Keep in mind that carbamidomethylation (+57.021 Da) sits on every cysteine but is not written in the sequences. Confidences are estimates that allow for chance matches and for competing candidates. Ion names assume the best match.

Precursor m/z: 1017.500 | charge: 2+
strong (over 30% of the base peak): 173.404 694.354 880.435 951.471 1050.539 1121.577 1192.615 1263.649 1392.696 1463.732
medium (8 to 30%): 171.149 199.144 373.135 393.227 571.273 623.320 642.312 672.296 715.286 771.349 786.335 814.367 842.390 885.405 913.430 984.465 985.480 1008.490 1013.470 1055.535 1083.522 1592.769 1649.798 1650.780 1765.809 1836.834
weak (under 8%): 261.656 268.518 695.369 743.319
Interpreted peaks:
- y3 +FAR, 393.227
- y5 +TE, 623.320
- y6 +A, 694.354
- y7 +W, 880.435
- y8 +A, 951.471
- y9 +V, 1050.539
- y10 +A, 1121.577
- y11 +A, 1192.615
- y12 +A, 1263.649
- y13 +E, 1392.696
- y14 +A, 1463.732
- y15 +E, 1592.769
- y16 +G, 1649.798
- b2 +VV, 199.144
- b6, 571.273
- b7 +A, 642.312
- b8 +E, 771.349
- b9 +A, 842.390
- b10 +A, 913.430
- b11 +A, 984.465
- a2, 171.149
- parent-H2O++, 1008.490
- int. ADGE, 373.135
Peptide call: VVADGEAEAAAVAWATEFAR (99%)
Modifications: none; Molecular formula: C90H136N24O30; Intensity explained: 80%; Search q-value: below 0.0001; Observed mass: 2032.985 Da

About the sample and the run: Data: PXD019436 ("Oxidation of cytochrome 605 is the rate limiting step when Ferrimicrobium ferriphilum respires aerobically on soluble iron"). Taxonomy: Ferrimicrobium acidiphilum DSM 19497. Conditions of this sample: strain: DSM 19497; material: cells. The enzyme used for digestion was trypsin. How were the spectra acquired? On Orbitrap Fusion, using HCD.